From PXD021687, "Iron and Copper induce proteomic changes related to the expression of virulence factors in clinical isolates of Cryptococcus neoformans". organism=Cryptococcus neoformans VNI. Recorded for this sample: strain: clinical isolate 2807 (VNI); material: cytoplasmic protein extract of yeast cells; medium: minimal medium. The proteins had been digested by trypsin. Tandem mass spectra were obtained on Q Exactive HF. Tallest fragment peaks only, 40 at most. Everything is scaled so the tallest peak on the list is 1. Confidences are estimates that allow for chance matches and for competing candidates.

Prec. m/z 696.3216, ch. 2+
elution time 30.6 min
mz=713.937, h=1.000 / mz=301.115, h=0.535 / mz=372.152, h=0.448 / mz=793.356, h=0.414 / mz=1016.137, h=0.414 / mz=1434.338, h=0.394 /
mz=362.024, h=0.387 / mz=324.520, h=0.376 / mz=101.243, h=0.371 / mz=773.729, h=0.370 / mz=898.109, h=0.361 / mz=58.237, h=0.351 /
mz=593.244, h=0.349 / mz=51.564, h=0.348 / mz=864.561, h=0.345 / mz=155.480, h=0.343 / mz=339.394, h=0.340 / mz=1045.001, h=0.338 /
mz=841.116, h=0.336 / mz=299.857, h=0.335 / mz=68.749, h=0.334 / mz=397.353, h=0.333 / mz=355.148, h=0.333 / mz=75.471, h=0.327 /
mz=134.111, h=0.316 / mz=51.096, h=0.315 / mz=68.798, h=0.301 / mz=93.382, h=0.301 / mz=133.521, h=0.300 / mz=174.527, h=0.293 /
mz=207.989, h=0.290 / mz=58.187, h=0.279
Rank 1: GQDAAGVVTC[Carbamidomethyl]GSGGR - probable, 90%
Modifications: carbamidomethylation on C10 | Formula: C53H90N20O22S | Mass error: +2.0 ppm | Intensity explained: 15% | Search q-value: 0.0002 | Source protein: Amidophosphoribosyltransferase (CNAG_02853, J9VMK7) | Organism: Cryptococcus neoformans
Identified fragments: 301.12 is b3; 372.15 is b4; 593.24 is y6; 793.36 is y8